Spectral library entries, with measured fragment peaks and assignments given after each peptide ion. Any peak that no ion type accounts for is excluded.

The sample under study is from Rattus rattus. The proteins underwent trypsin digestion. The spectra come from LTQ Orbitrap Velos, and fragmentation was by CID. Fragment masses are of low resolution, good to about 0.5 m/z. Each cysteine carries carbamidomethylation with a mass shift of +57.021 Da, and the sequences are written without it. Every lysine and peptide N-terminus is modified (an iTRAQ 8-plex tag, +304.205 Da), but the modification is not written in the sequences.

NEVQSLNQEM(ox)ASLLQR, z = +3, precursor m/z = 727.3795
(874.28,100) "b13-H2O++"
(416.40,99) "y3"
(975.66,85) "b6"
(616.47,83) "y5"
(775.55,80) "b4"
(783.25,75) "b11++"
(529.39,68) "y4"
(834.58,61) "y7"
(687.54,59) "y6"
(647.45,59) "b3"
(674.13,59) "b9++"
(963.59,46) "y8"
(609.60,43) "b8++"
(303.30,35) "y2"
(976.66,35) "b6 iso1"
(826.72,32) "b12++"
(548.34,32) "b2"
(1089.62,31) "b7"
(844.58,31) "b5-H2O"
(747.70,30) "b10++"
(862.57,29) "b5"
(835.56,29) "y7 iso1"
(603.59,28) "y10++"
(617.47,25) "y5 iso1"
(417.44,25) "y3 iso1"
(964.58,23) "y8 iso1"
(776.56,23) "b4 iso1"
(688.61,20) "y6 iso1"
(1003.86,20) "b15++"
(1091.63,19) "y9"
(883.20,19) "b13++"
(957.61,18) "b6-H2O"
(1205.65,18) "y10"
(1090.66,17) "b7 iso1"
(1217.66,15) "b8"
(648.48,13) "b3 iso1"
(1206.65,13) "y10 iso1"
(419.46,13) "b1"
(546.43,12) "y9++"
(863.52,11) "b5 iso1"
Estimated confidence: 99%

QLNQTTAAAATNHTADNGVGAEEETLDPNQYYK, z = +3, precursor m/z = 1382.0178
(1116.66,100) "y6"
(1117.64,43) "y6 iso1"
(1203.69,16) "b9"
(1132.69,16) "b8"
(1506.47,13) "b27-NH3++ or y25++"
(1274.72,11) "b10"
(1231.62,11) "y7"
(1115.64,9) "b8-NH3"
(957.71,8) "b16++ or y23+++"
(1061.66,8) "b7"
(1133.74,8) "b8 iso1"
(1489.81,6) "b12"
(788.59,6) "b4"
(1344.61,6) "y8"
(1232.63,5) "y7 iso1"
(990.69,5) "b6"
(660.45,5) "b3"
(889.59,5) "b5"
(1627.77,5) "b13 iso1"
(1204.66,5) "b9 iso1"
(614.44,5) "y2"
(777.55,5) "y3"
(1445.69,5) "y9"
(1914.06,5) "b16"
(1626.77,5) "b13"
(1062.67,5) "b7 iso1"
(1099.62,4) "y6-NH3"
(451.37,4) "y1"
(1490.90,4) "b12 iso1"
(546.41,4) "b2"
(1703.81,4) "y11"
(1275.72,4) "b10 iso1"
(1914.93,4) "b16 iso1"
(1574.82,3) "y10"
(1001.64,3) "y5-H2O"
Estimated confidence: 99%

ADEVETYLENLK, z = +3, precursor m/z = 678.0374
(791.72,100) "b11++"
(451.39,92) "y1"
(547.87,44) "b7-H2O++"
(1112.59,30) "b7"
(807.57,26) "y4"
(564.44,22) "y2"
(931.55,21) "b6-H2O"
(790.58,20) "y4-NH3"
(452.37,16) "y1 iso1"
(613.44,16) "b8++"
(1113.57,15) "b7 iso1"
(949.55,15) "b6"
(848.53,14) "b5"
(466.41,14) "b6-H2O++"
(719.47,12) "b4"
(920.66,9) "y5"
(556.71,9) "b7++"
(808.56,9) "y4 iso1"
(932.52,7) "b6-H2O iso1"
(620.39,6) "b3"
(1225.63,6) "b8"
(903.65,6) "y5-NH3"
(950.55,6) "b6 iso1"
(565.44,6) "y2 iso1"
(849.53,5) "b5 iso1"
(491.36,5) "b2"
(789.57,5) "y4-H2O"
(1094.65,4) "b7-H2O"
(921.75,4) "y5 iso1"
(904.75,3) "y5-NH3 iso1"
(1226.70,3) "b8 iso1"
(376.46,3) "b1"
(542.62,3) "y6++"
Estimated confidence: 99%

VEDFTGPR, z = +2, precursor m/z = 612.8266
(577.34,100) "y5"
(648.40,72) "b3"
(821.48,49) "y7"
(404.38,25) "b1"
(578.33,25) "y5 iso1"
(692.44,21) "y6"
(533.34,17) "b2"
(822.46,15) "y7 iso1"
(649.36,11) "b3 iso1"
(376.39,7) "a1"
(559.39,7) "y5-H2O"
(693.42,6) "y6 iso1"
(803.47,5) "y7-H2O"
(430.30,5) "y4"
(953.61,5) "b6"
(896.55,5) "b5"
(329.29,5) "y3"
(795.52,5) "b4"
(534.36,5) "b2 iso1"
(878.54,4) "b5-H2O"
(255.21,4) "y2-NH3"
(312.28,4) "y3-NH3"
(505.36,3) "a2"
(879.53,3) "b5-H2O iso1"
(804.53,3) "y7-H2O iso1"
(405.38,3) "b1 iso1"
Estimated confidence: 99%